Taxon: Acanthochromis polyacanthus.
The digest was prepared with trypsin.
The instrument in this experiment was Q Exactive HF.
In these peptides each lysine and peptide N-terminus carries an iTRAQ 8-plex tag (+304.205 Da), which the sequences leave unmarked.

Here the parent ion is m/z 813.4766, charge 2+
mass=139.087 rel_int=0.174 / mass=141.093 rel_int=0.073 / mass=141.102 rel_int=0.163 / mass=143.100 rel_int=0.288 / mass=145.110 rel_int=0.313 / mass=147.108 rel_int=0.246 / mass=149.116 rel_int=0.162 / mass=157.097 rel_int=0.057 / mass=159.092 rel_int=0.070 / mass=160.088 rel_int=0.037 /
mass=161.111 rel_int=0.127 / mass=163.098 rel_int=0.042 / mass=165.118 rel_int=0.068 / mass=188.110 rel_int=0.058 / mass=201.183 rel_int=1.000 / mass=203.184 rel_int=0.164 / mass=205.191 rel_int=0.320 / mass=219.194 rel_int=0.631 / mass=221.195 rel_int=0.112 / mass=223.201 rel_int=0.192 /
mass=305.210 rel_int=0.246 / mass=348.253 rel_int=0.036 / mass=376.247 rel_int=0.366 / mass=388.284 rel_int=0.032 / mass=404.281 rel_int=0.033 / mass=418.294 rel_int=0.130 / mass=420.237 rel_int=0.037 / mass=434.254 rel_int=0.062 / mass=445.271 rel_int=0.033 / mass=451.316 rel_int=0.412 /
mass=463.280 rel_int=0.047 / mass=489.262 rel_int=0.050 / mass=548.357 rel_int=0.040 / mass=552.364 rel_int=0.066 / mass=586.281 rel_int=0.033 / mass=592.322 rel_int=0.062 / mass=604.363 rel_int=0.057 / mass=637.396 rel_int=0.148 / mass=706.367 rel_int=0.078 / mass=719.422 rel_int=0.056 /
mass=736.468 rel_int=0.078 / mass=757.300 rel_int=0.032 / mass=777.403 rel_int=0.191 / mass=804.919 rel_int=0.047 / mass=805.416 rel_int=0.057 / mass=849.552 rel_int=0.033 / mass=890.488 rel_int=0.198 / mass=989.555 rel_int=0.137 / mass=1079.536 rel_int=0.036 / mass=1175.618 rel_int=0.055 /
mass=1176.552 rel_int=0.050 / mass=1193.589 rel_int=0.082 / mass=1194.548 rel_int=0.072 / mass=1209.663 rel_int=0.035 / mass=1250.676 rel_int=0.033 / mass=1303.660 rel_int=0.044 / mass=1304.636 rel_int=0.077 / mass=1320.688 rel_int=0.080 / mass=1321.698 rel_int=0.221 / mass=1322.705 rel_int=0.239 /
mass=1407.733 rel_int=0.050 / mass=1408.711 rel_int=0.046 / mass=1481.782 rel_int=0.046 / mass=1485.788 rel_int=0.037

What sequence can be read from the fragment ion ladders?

Precursor: m/z 813.4766; charge: 2+; neutral mass: 1624.939 Da.

y series, C-terminal end first, starting from the mass of water plus a proton (19.018):
y1 451.316: +432.298 = K(+304.21)
y2 637.396: +186.080 = W
y3 736.468: +99.072 = V
y4 849.552: +113.084 = L/I
Final y -> MH+: 776.39 = unidentified residues

The b-ion series, read from the N-terminus, with a start of 1.007 (one proton):
b1 376.247: +375.240 = A with the terminal +304.21
b2 463.280: +87.033 = S
b3 592.322: +129.042 = E
b4 706.367: +114.045 = N
b5 777.403: +71.036 = A
b6 890.488: +113.085 = L/I
b7 989.555: +99.067 = V
Remaining mass between the last b ion and MH+ - H2O: 618.38 = a gap consistent with K(+304.21) + W

Spectrum assigned to ASENAIVWK (calc. 1624.940 Da). The steps do not tell L from I, so the letters chosen there are not shown by the ladders.

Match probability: 0.99
Peak assignments: 159.092 (imm(W)), 305.210 (whole tag), 348.253 (a1+), 376.247 (b1+), 445.271 (b2-H2O+), 451.316 (y1+), 463.280 (b2+), 592.322 (b3+), 637.396 (y2+), 706.367 (b4+), 736.468 (y3+), 777.403 (b5+), 849.552 (y4+), 890.488 (b6+), 989.555 (b7+)